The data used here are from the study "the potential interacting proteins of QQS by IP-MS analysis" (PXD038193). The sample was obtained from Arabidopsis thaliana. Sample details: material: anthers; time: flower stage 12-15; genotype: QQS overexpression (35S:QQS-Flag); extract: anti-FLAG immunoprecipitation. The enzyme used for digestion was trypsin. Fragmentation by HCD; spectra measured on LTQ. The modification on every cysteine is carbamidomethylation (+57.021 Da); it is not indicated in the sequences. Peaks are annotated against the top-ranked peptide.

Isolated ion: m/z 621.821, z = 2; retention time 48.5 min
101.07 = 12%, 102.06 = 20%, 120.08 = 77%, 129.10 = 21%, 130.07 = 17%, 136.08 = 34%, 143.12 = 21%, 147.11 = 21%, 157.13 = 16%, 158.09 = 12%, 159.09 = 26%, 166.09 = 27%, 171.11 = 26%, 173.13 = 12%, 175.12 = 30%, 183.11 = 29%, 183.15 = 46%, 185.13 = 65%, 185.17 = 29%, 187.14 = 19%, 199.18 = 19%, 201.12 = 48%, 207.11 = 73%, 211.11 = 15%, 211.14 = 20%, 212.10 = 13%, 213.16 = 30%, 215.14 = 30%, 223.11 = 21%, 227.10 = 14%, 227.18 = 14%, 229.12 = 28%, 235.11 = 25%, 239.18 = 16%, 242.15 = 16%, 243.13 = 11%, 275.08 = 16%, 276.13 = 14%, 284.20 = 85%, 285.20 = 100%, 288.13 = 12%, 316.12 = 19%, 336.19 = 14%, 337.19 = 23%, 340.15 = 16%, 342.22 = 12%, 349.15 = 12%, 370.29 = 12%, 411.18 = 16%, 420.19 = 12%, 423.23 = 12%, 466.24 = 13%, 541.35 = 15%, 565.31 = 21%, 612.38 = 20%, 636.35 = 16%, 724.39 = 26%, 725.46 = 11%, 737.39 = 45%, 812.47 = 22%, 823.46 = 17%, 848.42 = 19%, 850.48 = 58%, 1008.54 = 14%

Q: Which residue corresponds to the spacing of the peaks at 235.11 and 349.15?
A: The distance between the peaks is 114.04, which fits the residue mass of asparagine (N), 114.04.

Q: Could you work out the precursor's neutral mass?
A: The expression (m/z − 1.00728) × 2 evaluates to 1241.627 Da.

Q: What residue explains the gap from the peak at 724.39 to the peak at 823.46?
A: Difference 99.07, in line with valine (V) (residue mass 99.07).

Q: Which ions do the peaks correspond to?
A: y1 +K at 147.11; y3 +FE at 423.23; y6 +TSL at 724.39; y7 +V at 823.46; y9 +NA at 1008.54; b2 +SF at 235.11; b3 +N at 349.15; b4 +A at 420.19; y1-H2O at 129.10; a2 at 207.11; Imm-E at 102.06; Imm-F at 120.08

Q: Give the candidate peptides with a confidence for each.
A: SFNAVTSLFEK
Posterior probability: 99%